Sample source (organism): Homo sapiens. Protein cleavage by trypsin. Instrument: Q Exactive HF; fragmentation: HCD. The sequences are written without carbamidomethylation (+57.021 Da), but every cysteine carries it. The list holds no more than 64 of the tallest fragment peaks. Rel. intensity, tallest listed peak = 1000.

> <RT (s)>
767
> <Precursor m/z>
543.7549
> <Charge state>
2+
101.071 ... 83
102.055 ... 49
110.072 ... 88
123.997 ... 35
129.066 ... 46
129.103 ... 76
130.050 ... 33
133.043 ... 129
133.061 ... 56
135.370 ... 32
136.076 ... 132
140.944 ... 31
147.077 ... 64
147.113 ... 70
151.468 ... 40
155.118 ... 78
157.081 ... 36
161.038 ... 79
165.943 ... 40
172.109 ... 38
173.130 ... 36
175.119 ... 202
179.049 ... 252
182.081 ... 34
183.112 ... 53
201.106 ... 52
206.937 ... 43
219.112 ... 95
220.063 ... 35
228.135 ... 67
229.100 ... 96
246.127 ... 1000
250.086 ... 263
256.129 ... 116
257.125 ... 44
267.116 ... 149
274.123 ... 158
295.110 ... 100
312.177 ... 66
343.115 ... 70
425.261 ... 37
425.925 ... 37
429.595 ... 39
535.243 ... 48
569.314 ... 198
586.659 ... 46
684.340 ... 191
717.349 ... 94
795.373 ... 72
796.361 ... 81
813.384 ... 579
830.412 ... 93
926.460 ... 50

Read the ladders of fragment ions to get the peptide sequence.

With m/z 543.7549 and charge 2+, the precursor has a neutral mass of 1085.495 Da.

y series | from C-terminus | start H2O + H+ (19.018):
y1 175.119: +156.101 = R
y2 312.177: +137.058 = H
y3 425.261: +113.084 = L/I
y5 569.314: +144.053 = a gap (could be G + S, in either order)
y6 684.340: +115.026 = D
y7 813.384: +129.044 = E
y8 926.460: +113.076 = L/I
Step from the final y ion to the whole peptide (MH+): 160.04 = C(+57.02)

From these steps alone: CLED[gap 144.053]LHR. L = Leu or Ile.

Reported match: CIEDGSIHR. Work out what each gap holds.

- GS: calculated 144.053, observed 144.053
Peptide mass: 1085.492 Da (calculated).

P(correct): 99%
Peaks accounted for: 175.12 (y1), 312.18 (y2), 425.26 (y3), 569.31 (y5), 684.34 (y6), 813.38 (y7), 926.46 (y8), 274.12 (b2), 795.37 (y7-H2O), 796.36 (y7-NH3), 133.04 (a1), 246.13 (a2), 535.24 (precursor-NH3++), 102.06 (E immonium), 110.07 (H immonium)